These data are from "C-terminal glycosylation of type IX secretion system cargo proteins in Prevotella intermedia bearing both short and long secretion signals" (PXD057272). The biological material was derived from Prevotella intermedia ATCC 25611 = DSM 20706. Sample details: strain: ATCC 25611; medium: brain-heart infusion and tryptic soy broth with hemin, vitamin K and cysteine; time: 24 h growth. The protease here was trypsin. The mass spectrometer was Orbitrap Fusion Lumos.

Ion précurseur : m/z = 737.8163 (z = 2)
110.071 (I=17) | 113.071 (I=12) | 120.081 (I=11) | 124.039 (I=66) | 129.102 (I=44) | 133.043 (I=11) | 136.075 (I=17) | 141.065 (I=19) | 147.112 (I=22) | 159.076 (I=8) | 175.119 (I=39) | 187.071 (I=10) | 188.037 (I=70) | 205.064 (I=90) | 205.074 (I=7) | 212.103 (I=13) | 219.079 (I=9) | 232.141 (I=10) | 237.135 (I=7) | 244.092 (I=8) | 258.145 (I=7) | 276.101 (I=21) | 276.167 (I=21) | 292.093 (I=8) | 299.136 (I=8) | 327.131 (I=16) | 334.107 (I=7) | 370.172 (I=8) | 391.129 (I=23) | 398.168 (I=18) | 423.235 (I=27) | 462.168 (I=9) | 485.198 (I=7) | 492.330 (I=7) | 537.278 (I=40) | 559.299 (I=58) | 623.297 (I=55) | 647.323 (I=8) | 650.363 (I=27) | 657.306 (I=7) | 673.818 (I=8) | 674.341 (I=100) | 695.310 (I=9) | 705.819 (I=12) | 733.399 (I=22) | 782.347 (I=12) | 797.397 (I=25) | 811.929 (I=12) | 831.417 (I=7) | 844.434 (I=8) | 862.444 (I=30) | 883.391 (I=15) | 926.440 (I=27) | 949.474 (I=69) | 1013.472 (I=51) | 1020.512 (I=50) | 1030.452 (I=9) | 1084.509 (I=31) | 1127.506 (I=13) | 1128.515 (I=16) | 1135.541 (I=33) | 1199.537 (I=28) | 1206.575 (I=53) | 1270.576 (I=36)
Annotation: b2+ at 205.064, y8-CH4SO+ at 949.474, y11-CH4SO+ at 1206.575, y8+ at 1013.472, y9-CH4SO+ at 1020.512, y4+ at 537.278, y1+ at 175.119, y11+ at 1270.576, y10-CH4SO+ at 1135.541, y9+ at 1084.509, y7-CH4SO+ at 862.444, y10+ at 1199.537, y7+ at 926.440, y5+ at 650.363, y3+ at 423.235, y6+ at 797.397, b4+ at 391.129, y6-CH4SO+ at 733.399, b3+ at 276.101, y2+ at 276.167, b2-CH4SO+ at 141.065, b5-CH4SO+ at 398.168, b4-CH4SO+ at 327.131, b3-CH4SO+ at 212.103, p-CH4SO++ at 705.819, Imm-F at 120.081, b5+ at 462.168, M(ox)AD internal at 334.107, b6-CH4SO+ at 485.198
Assignment: GM(ox)ADASEM(ox)INFTR - 0.99
Modified residues: oxidation on M2 and oxidation on M8; Chemical formula: C59H95N17O23S2; Cleavages seen: 11 of 12; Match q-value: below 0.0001; Order not fixed by the main ion series: G1-M2
Probable second peptide in the scan: ADC(cam)PFTSAGGYDGR, charge 2, m/z 737.31; its peaks: b2+ at 187.071, y2+ at 232.141, y7+ at 695.310, y8+ at 782.347, y9+ at 883.391, y10+ at 1030.452, y11+ at 1127.506